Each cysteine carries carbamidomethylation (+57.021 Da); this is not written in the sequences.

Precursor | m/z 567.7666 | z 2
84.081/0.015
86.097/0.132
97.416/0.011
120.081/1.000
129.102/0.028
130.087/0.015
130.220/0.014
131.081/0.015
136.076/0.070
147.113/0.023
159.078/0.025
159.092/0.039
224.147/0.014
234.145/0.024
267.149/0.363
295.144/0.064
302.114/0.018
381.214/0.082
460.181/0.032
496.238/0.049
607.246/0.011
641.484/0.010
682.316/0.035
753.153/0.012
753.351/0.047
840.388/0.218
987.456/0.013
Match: FFSAWDFSK
Chance of being right: 99%
PTMs: none
Chemical formula: C57H71N11O14
Calculated mass: 1133.5182 Da
Precursor error: +0.4 ppm
Bonds covered: 8 of 8
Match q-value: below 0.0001
Organism: Nitrososphaera viennensis
Measured neutral mass: 1133.519 Da
Stretches of unproven order: none
Fragment assignments:
147.113	y1
234.145	y2
381.214	y3
496.238	y4
682.316	y5
753.351	y6
840.388	y7
987.456	y8
295.144	b2
129.102	y1-H2O
130.087	y1-NH3
267.149	a2
131.081	internal SA-CO
159.078	internal SA
302.114	internal WD
460.181	internal SAWD
84.081	immonium K-NH3
120.081	immonium F
159.092	immonium W

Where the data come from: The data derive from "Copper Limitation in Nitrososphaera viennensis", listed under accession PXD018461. Sample origin: Nitrososphaera viennensis EN76. Experimental condition: strain: EN76; material: cells; treatment: copper limitation (TETA chelator); time: 13 days; extract: TRIzol protein extract. The proteins were cleaved with trypsin. Spectra from Q Exactive Plus. Charge deconvolution was applied to those fragments whose charge was readable.